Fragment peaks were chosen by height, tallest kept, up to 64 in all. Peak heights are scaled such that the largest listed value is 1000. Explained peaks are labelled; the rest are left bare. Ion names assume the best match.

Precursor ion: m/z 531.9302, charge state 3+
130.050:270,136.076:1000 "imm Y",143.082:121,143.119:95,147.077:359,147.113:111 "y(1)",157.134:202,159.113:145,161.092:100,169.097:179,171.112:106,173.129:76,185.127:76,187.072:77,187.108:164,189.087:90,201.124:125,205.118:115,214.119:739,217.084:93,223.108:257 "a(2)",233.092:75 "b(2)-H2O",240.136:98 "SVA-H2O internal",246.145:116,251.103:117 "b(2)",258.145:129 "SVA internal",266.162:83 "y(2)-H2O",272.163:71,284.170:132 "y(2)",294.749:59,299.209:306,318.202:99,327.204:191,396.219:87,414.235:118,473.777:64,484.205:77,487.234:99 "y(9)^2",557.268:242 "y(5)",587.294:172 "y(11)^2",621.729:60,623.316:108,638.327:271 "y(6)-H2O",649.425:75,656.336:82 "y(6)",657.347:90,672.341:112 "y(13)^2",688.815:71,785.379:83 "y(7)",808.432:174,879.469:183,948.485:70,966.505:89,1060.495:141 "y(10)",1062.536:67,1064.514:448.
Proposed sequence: YSVAISTSEVGTDHK (prob. 0.99)
Molecular formula: C68H108N18O26
Calculated monoisotopic mass: 1592.7682 Da
Matched intensity: 36%
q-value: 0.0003
Measured neutral mass: 1592.769 Da
Order not shown by the fragments: Y1-S2, V3-A4, T7-S8, G11-D13

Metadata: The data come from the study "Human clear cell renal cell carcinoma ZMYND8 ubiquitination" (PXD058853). The material is from Homo sapiens. Recorded for this sample: strain: HEK293T; material: cell lysate immunoprecipitate; genotype: overexpression of tagged ZMYND8, ubiquitin and SPOP. Digestion was done with trypsin. Spectrometer: LTQ Orbitrap Elite. Where isotope peaks gave a fragment's charge, it was converted to its singly charged m/z.